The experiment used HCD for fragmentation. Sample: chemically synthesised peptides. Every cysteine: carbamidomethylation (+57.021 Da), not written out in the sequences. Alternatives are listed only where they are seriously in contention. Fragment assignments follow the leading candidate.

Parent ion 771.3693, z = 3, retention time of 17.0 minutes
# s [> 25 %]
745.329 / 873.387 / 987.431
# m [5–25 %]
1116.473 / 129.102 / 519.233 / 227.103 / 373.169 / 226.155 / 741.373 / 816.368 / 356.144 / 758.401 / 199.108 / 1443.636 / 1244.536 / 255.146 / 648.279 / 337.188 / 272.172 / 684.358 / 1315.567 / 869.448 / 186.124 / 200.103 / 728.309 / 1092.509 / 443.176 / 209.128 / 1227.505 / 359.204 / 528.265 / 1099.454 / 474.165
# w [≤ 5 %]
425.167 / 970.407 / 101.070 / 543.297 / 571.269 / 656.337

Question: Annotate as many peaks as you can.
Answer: {"101.07": "imm. Q", "186.12": "internal-GK", "199.11": "internal-PE-CO", "200.10": "internal-AQ", "209.13": "b2-NH3", "226.16": "b2", "227.10": "internal-PE", "255.15": "y2-NH3", "272.17": "y2", "337.19": "b3-H2O", "356.14": "internal-PEE", "359.20": "y3", "373.17": "y6++", "443.18": "internal-PEES", "474.17": "internal-PECS", "519.23": "y4", "571.27": "b5", "648.28": "y5", "684.36": "b6", "728.31": "y6-NH3", "741.37": "b7", "745.33": "y6", "816.37": "y7", "873.39": "y8", "970.41": "y9-NH3", "987.43": "y9", "1092.51": "y21++", "1099.45": "y10-NH3", "1116.47": "y10", "1227.51": "y11-NH3", "1244.54": "y11", "1315.57": "y12", "1443.64": "y14"}

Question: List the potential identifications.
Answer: KPEESLGKGAAQENGAPECSPR
Probability: 0.99
Also possible: -

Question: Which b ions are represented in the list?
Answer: b2, b5, b6 and b7.

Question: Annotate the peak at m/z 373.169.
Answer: The m/z 373.169 peak is y6++, meaning the last 6 residues (PECSPR), charge 2+.

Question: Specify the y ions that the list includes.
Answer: y2, y3, y4, y5, y6, y7, y8, y9, y10, y11, y12, y14 and y21.

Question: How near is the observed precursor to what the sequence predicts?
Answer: The error is -0.1 ppm, given a calculated m/z of 771.3694.